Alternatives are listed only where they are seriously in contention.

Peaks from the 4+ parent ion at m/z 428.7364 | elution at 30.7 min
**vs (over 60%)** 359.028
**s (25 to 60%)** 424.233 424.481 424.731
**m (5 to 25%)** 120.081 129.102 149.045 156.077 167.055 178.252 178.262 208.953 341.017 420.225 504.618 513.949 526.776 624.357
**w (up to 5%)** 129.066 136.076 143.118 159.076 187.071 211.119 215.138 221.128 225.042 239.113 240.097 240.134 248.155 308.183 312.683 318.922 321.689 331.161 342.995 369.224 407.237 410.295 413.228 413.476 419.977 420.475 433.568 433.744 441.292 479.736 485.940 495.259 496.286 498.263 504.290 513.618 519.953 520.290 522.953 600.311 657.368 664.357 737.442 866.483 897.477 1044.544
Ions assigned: 156.077 [y1]; 624.357 [y5]; 312.683 [y5^2]; 737.442 [y6]; 369.224 [y6^2]; 866.483 [y7]; 433.744 [y7^2]; 498.263 [y8^2]; 526.776 [y9^2]; 600.311 [y10^2]; 664.357 [y11^2]; 485.940 [y12^3]; 239.113 [b2-18]; 240.097 [b2-17]; 496.286 [b4-17]; 248.155 [b4-18^2]; 321.689 [b5-18^2]; 479.736 [b8-17^2]; 424.233 [precursor-18^4]; 424.481 [precursor-17^4]; 120.081 [imm. F]; 424.731 [precursor-17^4 M+1]
Candidates:
* QQKKFGEEIARLQH (almost certain)
Mods: none
Theoretical neutral mass: 1710.9166 Da
Mass error: -0.0 ppm
Bonds covered: 9 of 13
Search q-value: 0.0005
Protein match: Programmed cell death 6-interacting protein (PDCD6IP, Q8WUM4)
Species: Homo sapiens
Neutral mass: 1710.916 Da
Order taken from the database: A10-Q13

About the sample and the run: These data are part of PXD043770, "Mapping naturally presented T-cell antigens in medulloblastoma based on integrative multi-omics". Sample origin: Homo sapiens. Sample conditions: material: brain tumor tissue; clinical group: medulloblastoma; extract: HLA class II immunoprecipitation (Tü39 and L243). Peptides analyzed as is, no protease digest. Instrument: Orbitrap Fusion Lumos, HCD.